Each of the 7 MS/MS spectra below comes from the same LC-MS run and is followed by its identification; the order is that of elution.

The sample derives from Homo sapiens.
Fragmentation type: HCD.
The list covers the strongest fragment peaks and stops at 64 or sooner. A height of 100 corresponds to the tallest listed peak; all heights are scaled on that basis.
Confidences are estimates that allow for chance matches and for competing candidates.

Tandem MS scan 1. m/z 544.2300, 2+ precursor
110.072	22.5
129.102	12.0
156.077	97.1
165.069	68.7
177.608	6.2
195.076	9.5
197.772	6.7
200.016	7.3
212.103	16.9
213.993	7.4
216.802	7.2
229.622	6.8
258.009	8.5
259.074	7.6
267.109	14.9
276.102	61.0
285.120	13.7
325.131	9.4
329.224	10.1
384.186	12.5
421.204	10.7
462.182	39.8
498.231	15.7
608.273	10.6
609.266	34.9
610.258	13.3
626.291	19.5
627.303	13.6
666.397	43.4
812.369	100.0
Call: M(ox)QWQNVEH
Confidence: 0.90
Formula: C46H66N14O15S
Calculated monoisotopic mass: 1086.4553 Da
Precursor error: -9.0 ppm
Matched intensity: 64%
Fragment ions: 156.077 y1, 285.120 y2, 384.186 y3, 498.231 y4, 626.291 y5, 812.369 y6, 276.102 b2, 462.182 b3, 267.109 y2-H2O, 609.266 y5-NH3, 212.103 b2-CH4SO, 259.074 b2-NH3, 110.072 Imm-H

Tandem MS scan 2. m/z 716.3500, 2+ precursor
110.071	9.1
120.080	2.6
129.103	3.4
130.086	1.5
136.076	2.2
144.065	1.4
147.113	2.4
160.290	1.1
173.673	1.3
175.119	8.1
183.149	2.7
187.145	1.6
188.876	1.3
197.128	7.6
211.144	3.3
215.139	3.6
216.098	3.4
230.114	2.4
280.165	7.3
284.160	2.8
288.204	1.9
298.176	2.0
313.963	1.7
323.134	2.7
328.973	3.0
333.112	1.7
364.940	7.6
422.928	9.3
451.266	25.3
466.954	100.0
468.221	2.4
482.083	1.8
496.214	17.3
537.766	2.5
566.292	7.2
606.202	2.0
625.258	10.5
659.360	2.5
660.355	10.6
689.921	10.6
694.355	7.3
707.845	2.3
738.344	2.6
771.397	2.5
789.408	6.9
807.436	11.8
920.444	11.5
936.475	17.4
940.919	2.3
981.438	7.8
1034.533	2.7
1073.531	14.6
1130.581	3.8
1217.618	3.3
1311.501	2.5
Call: (ac)-TSQHELQDYLR
Confidence: 0.99
Formula: C61H94N18O22
Calculated monoisotopic mass: 1430.6790 Da
Precursor error: +4.5 ppm
Matched intensity: 38%
Fragment ions: 175.119 y1, 288.204 y2, 451.266 y3, 566.292 y4, 694.355 y5, 807.436 y6, 936.475 y7, 1073.531 y8, 144.065 b1, 496.214 b4, 625.258 b5, 738.344 b6, 981.438 b8, 468.221 a4, 110.071 Imm-H, 136.076 Imm-Y

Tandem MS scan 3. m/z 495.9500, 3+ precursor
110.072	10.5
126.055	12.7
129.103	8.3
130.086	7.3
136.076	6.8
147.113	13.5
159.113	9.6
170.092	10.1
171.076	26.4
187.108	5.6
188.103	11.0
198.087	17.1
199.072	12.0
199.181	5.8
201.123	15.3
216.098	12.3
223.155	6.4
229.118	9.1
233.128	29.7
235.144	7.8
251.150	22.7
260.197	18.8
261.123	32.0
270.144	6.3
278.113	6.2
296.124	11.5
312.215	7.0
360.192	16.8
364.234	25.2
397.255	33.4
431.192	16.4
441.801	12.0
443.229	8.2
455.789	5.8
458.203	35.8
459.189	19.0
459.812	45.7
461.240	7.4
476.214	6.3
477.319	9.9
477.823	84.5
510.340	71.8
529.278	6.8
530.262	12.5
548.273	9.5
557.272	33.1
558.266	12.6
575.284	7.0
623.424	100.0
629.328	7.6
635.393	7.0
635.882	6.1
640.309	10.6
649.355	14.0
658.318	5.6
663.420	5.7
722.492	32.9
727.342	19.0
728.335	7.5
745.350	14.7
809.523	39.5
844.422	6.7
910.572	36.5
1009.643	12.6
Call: QSPYVTSVILHIK as its M+1 isotope
Confidence: 0.90
Formula: C69H113N17O19
Calculated monoisotopic mass: 1483.8399 Da
Matched intensity: 69%
Fragment ions: 147.113 y1, 260.197 y2, 397.255 y3, 510.340 y4, 623.424 y5, 312.215 y5²⁺, 722.492 y6, 809.523 y7, 910.572 y8, 455.789 y8²⁺, 1009.643 y9, 216.098 b2, 476.214 b4, 575.284 b5, 129.103 y1-H2O, 130.086 y1-NH3, 198.087 b2-H2O, 199.072 b2-NH3, 296.124 b3-NH3, 458.203 b4-H2O, 459.189 b4-NH3, 557.272 b5-H2O, 658.318 b6-H2O, 745.350 b7-H2O, 844.422 b8-H2O, 188.103 a2, 159.113 internal SV-CO, 187.108 internal SV, 201.123 internal VT, 223.155 internal LH-CO, 233.128 internal PY-CO, 251.150 internal LH, 261.123 internal PY, 360.192 internal PYV, 364.234 internal ILH, 461.240 internal PYVT, 477.319 internal ILHI, 548.273 internal PYVTS, 110.072 Imm-H, 136.076 Imm-Y

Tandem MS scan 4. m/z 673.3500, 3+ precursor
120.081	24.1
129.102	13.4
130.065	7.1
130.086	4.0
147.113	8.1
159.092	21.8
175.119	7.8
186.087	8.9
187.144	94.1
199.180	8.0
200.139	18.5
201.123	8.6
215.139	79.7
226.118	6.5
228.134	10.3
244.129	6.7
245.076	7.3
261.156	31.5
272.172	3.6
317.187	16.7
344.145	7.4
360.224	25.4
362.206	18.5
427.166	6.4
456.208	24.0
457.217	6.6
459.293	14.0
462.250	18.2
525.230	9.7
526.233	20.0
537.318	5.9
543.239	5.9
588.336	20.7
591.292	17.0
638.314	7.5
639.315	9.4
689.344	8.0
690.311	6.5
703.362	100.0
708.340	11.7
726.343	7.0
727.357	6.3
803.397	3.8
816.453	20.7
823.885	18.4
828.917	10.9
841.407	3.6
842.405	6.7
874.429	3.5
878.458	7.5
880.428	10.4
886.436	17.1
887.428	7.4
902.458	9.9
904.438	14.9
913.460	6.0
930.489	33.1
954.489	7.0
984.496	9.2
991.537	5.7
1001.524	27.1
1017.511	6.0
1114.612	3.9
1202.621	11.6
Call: TLFPTEQSLANIDEVVNK
Confidence: 0.99
Formula: C89H144N22O31
Calculated monoisotopic mass: 2017.0368 Da
Precursor error: -4.3 ppm
Matched intensity: 72%
Fragment ions: 147.113 y1, 261.156 y2, 360.224 y3, 459.293 y4, 588.336 y5, 703.362 y6, 816.453 y7, 930.489 y8, 1001.524 y9, 1114.612 y10, 828.917 y15²⁺, 902.458 y16²⁺, 215.139 b2, 362.206 b3, 689.344 b6, 904.438 b8, 1017.511 b9, 1202.621 b11, 129.102 y1-H2O, 130.086 y1-NH3, 244.129 y2-NH3, 913.460 y8-NH3, 984.496 y9-NH3, 886.436 b8-H2O, 187.144 a2, 186.087 internal AN, 200.139 internal NI-CO, 201.123 internal SL, 228.134 internal NI, 245.076 internal DE, 344.145 internal DEV, 456.208 internal PTEQ, 543.239 internal PTEQS, 120.081 Imm-F

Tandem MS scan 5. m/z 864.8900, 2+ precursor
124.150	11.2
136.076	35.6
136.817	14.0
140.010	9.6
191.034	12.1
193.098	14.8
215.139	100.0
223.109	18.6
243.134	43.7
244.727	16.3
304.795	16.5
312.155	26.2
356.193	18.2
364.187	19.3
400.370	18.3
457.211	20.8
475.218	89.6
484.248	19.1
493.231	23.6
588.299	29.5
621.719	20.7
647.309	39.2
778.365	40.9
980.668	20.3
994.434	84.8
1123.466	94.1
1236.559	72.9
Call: EISYLESEMYQLSH
Confidence: 0.99
Formula: C76H113N17O27S
Calculated monoisotopic mass: 1727.7713 Da
Precursor error: -3.4 ppm
Matched intensity: 79%
Fragment ions: 356.193 y3, 484.248 y4, 647.309 y5, 778.365 y6, 994.434 y8, 1123.466 y9, 1236.559 y10, 243.134 b2, 493.231 b4, 312.155 b3-H2O, 475.218 b4-H2O, 588.299 b5-H2O, 215.139 a2, 364.187 internal ISY, 136.076 Imm-Y

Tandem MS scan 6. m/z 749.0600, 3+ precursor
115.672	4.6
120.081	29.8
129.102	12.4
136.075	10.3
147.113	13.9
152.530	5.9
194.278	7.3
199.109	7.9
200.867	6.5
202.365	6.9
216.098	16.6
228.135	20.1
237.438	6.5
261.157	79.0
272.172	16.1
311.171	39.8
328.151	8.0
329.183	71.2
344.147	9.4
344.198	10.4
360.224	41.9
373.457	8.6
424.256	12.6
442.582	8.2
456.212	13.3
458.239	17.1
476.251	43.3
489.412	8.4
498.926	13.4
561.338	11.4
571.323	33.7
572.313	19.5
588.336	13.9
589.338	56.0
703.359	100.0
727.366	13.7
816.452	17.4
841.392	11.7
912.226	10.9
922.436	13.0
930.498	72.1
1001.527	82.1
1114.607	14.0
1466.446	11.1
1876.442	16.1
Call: INTLFPTEQSLANIDEVVNK
Confidence: 0.98
Formula: C99H161N25O34
Calculated monoisotopic mass: 2244.1638 Da
Precursor error: -2.5 ppm
Matched intensity: 80%
Fragment ions: 147.113 y1, 261.157 y2, 360.224 y3, 588.336 y5, 703.359 y6, 816.452 y7, 930.498 y8, 1001.527 y9, 1114.607 y10, 228.135 b2, 329.183 b3, 589.338 b5, 129.102 y1-H2O, 311.171 b3-H2O, 424.256 b4-H2O, 571.323 b5-H2O, 572.313 b5-NH3, 561.338 a5, 199.109 internal PT, 216.098 internal NT, 328.151 internal PTE, 344.147 internal DEV, 456.212 internal PTEQ, 476.251 internal NTLF, 120.081 Imm-F

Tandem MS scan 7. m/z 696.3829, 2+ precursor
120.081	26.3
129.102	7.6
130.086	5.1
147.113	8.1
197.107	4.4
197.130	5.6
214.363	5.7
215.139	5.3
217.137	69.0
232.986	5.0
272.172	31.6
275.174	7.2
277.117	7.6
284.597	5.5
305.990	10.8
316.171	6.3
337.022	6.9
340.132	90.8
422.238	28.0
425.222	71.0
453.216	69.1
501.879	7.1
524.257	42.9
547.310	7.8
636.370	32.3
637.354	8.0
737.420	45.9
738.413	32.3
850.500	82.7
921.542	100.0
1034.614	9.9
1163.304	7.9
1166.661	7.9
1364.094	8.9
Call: EPMIALTTIFQK
Confidence: 0.99
Formula: C64H106N14O18S
Calculated monoisotopic mass: 1390.7530 Da
Precursor error: -1.3 ppm
Matched intensity: 66%
Fragment ions: 147.113 y1, 275.174 y2, 422.238 y3, 636.370 y5, 737.420 y6, 850.500 y7, 921.542 y8, 1034.614 y9, 129.102 y1-H2O, 130.086 y1-NH3, 340.132 b3-H2O, 453.216 b4-H2O, 524.257 b5-H2O, 197.130 internal LT-H2O, 215.139 internal LT, 316.171 internal MIA, 120.081 Imm-F